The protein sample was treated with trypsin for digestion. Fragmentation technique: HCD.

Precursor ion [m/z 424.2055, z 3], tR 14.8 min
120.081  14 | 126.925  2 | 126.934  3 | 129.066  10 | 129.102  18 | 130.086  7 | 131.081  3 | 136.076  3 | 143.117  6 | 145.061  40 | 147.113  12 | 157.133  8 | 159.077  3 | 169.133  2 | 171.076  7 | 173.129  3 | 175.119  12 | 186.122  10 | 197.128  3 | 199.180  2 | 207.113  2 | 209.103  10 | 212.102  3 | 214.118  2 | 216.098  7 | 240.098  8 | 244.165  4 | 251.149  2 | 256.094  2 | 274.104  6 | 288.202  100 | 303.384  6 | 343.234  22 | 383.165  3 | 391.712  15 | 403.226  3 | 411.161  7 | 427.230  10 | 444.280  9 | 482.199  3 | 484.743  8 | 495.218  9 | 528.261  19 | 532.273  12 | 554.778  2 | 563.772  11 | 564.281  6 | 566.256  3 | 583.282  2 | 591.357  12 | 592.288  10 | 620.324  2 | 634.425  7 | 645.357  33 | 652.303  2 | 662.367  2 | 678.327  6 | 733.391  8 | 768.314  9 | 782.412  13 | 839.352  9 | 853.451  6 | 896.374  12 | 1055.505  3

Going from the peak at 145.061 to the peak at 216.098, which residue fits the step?
Here the gap is 71.037, a match for alanine (A) with its residue mass of 71.037.

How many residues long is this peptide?
Residue count: 12.

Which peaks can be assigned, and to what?
175.12 y(1) +R
288.20 y(2) +L
403.23 y(3) +D
532.27 y(4) +Q(deam)
645.36 y(5) +L
782.41 y(6) +H
391.71 y(6)++
853.45 y(7) +A
427.23 y(7)++
484.74 y(8)++ +D
1055.51 y(9) +S
528.26 y(9)++
563.77 y(10)++ +A
592.29 y(11)++ +G
145.06 b(2) +SG
216.10 b(3) +A
554.78 y(10)-H2O++
583.28 y(11)-H2O++
129.07 internal GA
131.08 internal AS-CO
159.08 internal AS
209.10 internal AH
251.15 internal HL
256.09 internal ASD-H2O
274.10 internal ASD
411.16 internal SDAH
495.22 internal HLQ(deam)D

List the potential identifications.
SGASDAHLQ(deam)DLR
ID confidence: 99%

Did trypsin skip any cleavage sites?
Count: 0.

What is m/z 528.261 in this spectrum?
m/z 528.261 is y(9)++: the last 9 residues (SDAHLQDLR), charge 2+.

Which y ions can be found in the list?
y1, y2, y3, y4, y5, y6, y7, y8, y9, y10 and y11.

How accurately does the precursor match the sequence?
-0.2 ppm, based on a calculated m/z of 424.2056.